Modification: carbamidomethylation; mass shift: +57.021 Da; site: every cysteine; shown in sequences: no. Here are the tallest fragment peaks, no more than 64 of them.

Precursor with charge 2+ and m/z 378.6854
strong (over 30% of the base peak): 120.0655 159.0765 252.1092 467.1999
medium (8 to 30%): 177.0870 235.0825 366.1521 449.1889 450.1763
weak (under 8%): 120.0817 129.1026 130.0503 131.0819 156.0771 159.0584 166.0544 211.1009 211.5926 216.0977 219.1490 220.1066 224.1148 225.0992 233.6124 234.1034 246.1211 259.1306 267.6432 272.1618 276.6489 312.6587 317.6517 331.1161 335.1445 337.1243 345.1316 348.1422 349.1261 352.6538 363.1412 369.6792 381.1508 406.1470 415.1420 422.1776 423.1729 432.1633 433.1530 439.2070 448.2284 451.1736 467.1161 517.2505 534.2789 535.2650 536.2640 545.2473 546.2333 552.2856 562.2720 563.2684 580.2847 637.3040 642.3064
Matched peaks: 120.07 = y1+; 177.09 = y2+; 252.11 = b2+; 366.15 = b3+; 467.20 = b4+; 234.10 = b4++; 580.28 = b5+; 637.30 = b6+; 159.08 = y2-H2O+; 272.16 = y3-H2O+; 312.66 = y6-H2O++; 235.08 = b2-NH3+; 348.14 = b3-H2O+; 349.13 = b3-NH3+; 449.19 = b4-H2O+; 450.18 = b4-NH3+; 225.10 = b4-H2O++; 562.27 = b5-H2O+; 224.11 = a2+; 439.21 = a4+; 552.29 = a5+; 369.68 = precursor-H2O++; 216.10 = int(NT)
Candidates:
#1 NHNTIGT | probable
PTMs: none
Calculated mass: 755.3562 Da
Bonds covered: 5 of 6
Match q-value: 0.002
Organism: Homo sapiens
Observed mass: 755.356 Da
Cleavage: one end was not made by the enzyme
Residues the ladder does not order: N1-H2

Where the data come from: Source organism: Homo sapiens. Digestion protease: trypsin. Recorded with HCD fragmentation (instrument: Orbitrap Exploris 480).